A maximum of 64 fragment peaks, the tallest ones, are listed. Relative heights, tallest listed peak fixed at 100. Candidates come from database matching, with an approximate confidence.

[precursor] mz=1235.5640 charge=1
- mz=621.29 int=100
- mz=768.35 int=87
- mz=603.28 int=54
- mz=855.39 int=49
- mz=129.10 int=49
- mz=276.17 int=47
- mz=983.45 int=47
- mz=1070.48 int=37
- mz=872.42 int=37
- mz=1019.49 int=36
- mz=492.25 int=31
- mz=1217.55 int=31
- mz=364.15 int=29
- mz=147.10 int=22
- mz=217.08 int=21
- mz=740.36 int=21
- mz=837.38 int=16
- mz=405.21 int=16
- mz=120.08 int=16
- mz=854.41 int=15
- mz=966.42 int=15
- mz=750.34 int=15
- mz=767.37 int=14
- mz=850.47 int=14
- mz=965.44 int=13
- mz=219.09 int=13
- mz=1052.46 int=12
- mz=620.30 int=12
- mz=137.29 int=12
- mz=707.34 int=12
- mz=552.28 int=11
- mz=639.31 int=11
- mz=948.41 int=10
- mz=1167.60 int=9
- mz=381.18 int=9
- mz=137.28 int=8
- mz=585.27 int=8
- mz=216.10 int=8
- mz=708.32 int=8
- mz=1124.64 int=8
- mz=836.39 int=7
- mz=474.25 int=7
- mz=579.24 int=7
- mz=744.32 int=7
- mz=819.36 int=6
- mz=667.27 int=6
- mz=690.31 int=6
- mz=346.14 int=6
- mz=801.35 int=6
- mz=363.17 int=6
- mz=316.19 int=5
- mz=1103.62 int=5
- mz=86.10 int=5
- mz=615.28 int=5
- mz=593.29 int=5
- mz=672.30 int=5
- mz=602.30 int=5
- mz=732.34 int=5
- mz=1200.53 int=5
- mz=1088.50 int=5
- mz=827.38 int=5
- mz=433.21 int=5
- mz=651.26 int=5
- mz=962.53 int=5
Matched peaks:
* 120.08 = Imm-F
* 216.10 = internal SQ
* 217.08 = b2
* 276.17 = internal FK
* 363.17 = y3-H2O
* 364.15 = b3
* 381.18 = y3
* 405.21 = internal EFK
* 492.25 = b4
* 552.28 = internal FKEF
* 593.29 = a5
* 603.28 = b5-H2O
* 615.28 = y5
* 621.29 = b5
* 740.36 = a6
* 744.32 = y6
* 750.34 = b6-H2O
* 768.35 = b6
* 837.38 = b7-H2O
* 854.41 = y7-H2O
* 855.39 = b7
* 872.42 = y7
* 965.44 = b8-H2O
* 966.42 = b8-NH3
* 983.45 = b8
* 1019.49 = y8
* 1052.46 = b9-H2O
* 1070.48 = b9
* 1217.55 = p-H2O
Candidates, best first:
1. SEFKEFSQSF, probability 0.99
Formula: C57H78N12O19 | Precursor error: +4.9 ppm | Backbone bonds with an ion: 8 of 9 | Source protein: Ubiquitin carboxyl-terminal hydrolase isozyme L5 (UCHL5, Q9Y5K5) | Protein positions: 112-121 | Protein's organism: Homo sapiens | Measured neutral mass: 1234.557 Da | Order taken from the database: S1-E2

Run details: Sampled organism(s): Homo sapiens. Note that the peptides were measured with no protease digestion. The instrument was Q Exactive, and the fragmentation method was HCD.